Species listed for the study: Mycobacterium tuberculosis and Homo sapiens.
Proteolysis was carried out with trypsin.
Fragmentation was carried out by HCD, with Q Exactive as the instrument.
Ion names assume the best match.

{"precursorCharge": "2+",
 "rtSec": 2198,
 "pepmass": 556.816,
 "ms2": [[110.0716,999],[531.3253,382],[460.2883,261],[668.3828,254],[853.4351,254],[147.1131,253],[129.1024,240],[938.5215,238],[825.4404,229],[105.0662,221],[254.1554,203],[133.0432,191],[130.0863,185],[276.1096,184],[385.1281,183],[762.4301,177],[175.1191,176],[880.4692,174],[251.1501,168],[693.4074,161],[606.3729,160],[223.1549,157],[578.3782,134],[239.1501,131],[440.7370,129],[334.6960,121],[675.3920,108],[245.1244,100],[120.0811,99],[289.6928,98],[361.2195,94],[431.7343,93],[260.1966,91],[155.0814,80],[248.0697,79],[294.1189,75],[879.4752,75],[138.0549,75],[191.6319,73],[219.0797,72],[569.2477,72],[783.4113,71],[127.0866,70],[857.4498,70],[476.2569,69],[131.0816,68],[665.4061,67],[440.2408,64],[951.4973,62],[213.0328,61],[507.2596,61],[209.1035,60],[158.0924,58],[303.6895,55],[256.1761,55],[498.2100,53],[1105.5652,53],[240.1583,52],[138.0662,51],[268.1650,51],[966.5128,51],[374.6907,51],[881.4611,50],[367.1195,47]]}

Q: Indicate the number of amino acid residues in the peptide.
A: 10 residues.

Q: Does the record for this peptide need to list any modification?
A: Yes. Reportable: carbamidomethylation on C8.

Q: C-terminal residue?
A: It is lysine (K).

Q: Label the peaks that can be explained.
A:
147.1131 y(1)+
260.1966 y(2)+
507.2596 y(4)+
857.4498 y(8)+
256.1761 b(2)+
254.1554 b(5)++
606.3729 b(6)+
303.6895 b(6)++
693.4074 b(7)+
853.4351 b(8)+
966.5128 b(9)+
129.1024 y(1)-H2O+
130.0863 y(1)-NH3+
783.4113 y(7)-NH3+
239.1501 b(2)-NH3+
675.3920 b(7)-H2O+
578.3782 a(6)+
665.4061 a(7)+
825.4404 a(8)+
938.5215 a(9)+
133.0432 immonium C(cam)

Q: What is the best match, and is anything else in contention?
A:
  VRGPPVSC[Carbamidomethyl]IK	very strong

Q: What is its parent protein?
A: Lactotransferrin (LTF, P02788, Homo sapiens), residues 48 to 57.